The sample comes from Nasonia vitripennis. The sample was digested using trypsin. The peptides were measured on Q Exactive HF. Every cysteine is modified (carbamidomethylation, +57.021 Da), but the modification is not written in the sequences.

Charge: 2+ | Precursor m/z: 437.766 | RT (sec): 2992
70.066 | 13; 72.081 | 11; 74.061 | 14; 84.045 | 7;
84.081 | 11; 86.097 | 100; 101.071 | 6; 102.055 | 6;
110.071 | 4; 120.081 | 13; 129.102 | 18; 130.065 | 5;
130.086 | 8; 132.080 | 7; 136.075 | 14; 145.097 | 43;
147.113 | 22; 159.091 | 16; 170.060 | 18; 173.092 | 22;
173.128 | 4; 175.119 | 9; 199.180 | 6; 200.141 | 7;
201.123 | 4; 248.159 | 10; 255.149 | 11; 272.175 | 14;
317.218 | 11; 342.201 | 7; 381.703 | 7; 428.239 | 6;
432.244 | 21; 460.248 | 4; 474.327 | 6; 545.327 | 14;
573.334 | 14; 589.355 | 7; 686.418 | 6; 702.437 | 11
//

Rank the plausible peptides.
TALDIITK (99%)

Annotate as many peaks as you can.
74.061 a(1)
84.081 Imm-K-NH3
86.097 Imm-L/I
129.102 y(1)-H2O
130.086 y(1)-NH3
145.097 a(2)
147.113 y(1)
173.092 b(2)
248.159 y(2)
342.201 int LDI
474.327 y(4)
589.355 y(5)
702.437 y(6)